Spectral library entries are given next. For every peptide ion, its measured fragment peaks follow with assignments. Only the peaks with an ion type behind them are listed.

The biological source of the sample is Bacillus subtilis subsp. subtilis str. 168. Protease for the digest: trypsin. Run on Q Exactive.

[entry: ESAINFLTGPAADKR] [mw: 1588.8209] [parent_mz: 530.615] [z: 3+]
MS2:
102.055; 15 a1
120.081; 84 immonium F
175.119; 36 y1
189.087; 15 a2
199.071; 19 b2-H2O
270.108; 14 b3-H2O
288.118; 8 b3
299.171; 11 internal AIN
303.214; 98 y2
315.167; 19 internal ADK
375.202; 30 internal INF
383.191; 11 b4-H2O
560.312; 11 y5
657.366; 59 y6
714.389; 58 y7
815.437; 100 y8
928.519; 26 y9
$$$$
Confidence: 99%

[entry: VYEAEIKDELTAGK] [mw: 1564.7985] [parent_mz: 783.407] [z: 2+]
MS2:
129.102; 41 y1-H2O
130.086; 13 y1-NH3
136.076; 64 immonium Y
147.113; 12 y1
186.122; 9 y2-H2O
201.087; 12 internal EA
204.135; 48 y2
235.144; 100 a2
263.139; 76 b2
275.171; 23 y3
293.114; 18 internal YE
330.130; 7 internal EAE
376.218; 11 y4
392.181; 28 b3
489.302; 6 y5
493.193; 9 internal YEAE
592.264; 15 b5
618.349; 14 y6
861.464; 22 y8
974.555; 18 y9
1103.594; 15 y10
1174.636; 22 y11
1303.667; 20 y12
1565.798; 47 prec
$$$$
Confidence: 99%

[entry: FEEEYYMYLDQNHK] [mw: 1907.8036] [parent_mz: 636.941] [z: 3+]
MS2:
101.071; 2 immonium Q
102.056; 9 immonium E
104.053; 6 immonium M
110.072; 4 immonium H
120.081; 100 immonium F
129.102; 17 y1-H2O
130.087; 4 y1-NH3
136.076; 60 immonium Y
147.113; 8 y1
241.083; 6 internal EE-H2O
249.123; 24 a2
259.093; 6 internal EE
277.118; 11 b2
284.172; 5 y2
293.113; 4 internal EY
299.139; 2 internal YY-CO
327.135; 4 internal YY
641.302; 12 y5
754.383; 9 y6
917.449; 17 y7
$$$$
Confidence: 99%

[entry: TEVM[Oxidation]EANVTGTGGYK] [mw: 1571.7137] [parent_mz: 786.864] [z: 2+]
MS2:
203.102; 62 a2
231.098; 100 b2
247.112; 30 internal VM[Oxidation]
330.165; 25 b3
376.154; 17 internal EVM[Oxidation]
582.290; 32 y6
683.338; 26 y7
896.441; 21 y9
967.473; 27 y10
1096.523; 52 y11
1243.559; 19 y12
$$$$
Confidence: 99%